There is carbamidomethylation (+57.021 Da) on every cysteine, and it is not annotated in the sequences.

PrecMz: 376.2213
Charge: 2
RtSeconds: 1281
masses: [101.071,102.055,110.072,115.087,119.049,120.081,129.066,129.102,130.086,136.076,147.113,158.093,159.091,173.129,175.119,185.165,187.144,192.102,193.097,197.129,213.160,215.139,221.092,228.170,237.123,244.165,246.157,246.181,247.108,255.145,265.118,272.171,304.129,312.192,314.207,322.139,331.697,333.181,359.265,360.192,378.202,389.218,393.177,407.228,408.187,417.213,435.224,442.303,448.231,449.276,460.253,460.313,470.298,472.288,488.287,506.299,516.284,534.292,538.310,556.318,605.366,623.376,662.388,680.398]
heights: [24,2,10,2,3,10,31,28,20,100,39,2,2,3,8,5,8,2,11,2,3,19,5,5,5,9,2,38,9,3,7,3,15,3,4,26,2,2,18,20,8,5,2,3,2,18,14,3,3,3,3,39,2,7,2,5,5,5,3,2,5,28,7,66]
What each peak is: immonium Y (136.076), y(6) (680.398), y(1) (147.113), y(4) (460.313), y(2) (246.181), b(2) (129.066), y(5) (623.376), y(1)-H2O (129.102), int(GYT) (322.139), a(2) (101.071), y(1)-NH3 (130.086), int(YTL-H2O) (360.192), int(TL) (215.139), y(3) (359.265), int(GYT-H2O) (304.129), int(GYTL) (435.224), int(GY-CO) (193.097), int(YT-H2O) (247.108), int(TL-CO) (187.144), int(YTL) (378.202), int(YT) (265.118), y(6)-H2O (662.388), int(YT-CO) (237.123), y(2)-H2O (228.170), int(LV-CO) (185.165), int(GY) (221.092), y(5)-H2O (605.366), int(TLV) (314.207), y(5)++ (312.192), int(LV) (213.160), y(4)-H2O (442.303), int(TL-H2O) (197.129), b(4) (393.177), y(6)-H2O++ (331.697)
First choice: AGYTLVK
Confidence in the match: 99%
Mods: none
Chemical formula: C35H58N8O10
Calculated mass: 750.4276 Da
Precursor error: +0.6 ppm
Explained intensity: 82%
Backbone bonds with an ion: 6 of 6
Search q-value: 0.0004
Neutral mass: 750.428 Da
Residues whose order the peaks leave open: none

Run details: Digestion protease: trypsin. Spectra from Q Exactive HF-X.